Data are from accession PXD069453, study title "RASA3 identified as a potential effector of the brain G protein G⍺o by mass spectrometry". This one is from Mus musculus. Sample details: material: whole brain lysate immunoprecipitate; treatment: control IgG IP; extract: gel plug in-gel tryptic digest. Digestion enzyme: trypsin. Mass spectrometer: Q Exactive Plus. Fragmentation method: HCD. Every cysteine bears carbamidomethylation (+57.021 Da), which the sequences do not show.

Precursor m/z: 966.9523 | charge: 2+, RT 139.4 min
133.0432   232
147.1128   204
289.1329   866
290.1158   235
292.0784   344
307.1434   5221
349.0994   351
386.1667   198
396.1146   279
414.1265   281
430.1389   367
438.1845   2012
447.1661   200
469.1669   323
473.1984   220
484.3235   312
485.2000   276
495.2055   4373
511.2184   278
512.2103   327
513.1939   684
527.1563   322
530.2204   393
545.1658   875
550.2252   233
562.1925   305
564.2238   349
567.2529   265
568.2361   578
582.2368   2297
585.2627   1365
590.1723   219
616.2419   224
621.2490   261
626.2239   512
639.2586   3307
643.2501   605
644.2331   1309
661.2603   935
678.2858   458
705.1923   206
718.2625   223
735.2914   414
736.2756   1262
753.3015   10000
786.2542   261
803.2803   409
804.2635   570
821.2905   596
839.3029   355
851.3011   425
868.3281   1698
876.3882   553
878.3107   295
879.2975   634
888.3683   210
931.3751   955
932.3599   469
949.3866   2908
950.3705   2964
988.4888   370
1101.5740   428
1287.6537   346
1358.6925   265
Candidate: DAGMAEAWLCSQEPLVR
Confidence: very likely, 90%
Formula: C82H129N23O27S2; Calculated mass: 1931.8870 Da; Backbone bonds with an ion: 5 of 16; Organism: Mus musculus; Precursor neutral mass: 1931.890 Da
Annotation: 484.3235 (y4), 988.4888 (y8), 1101.5740 (y9 +L), 1287.6537 (y10 +W), 1358.6925 (y11 +A), 133.0432 (imm. C(cam))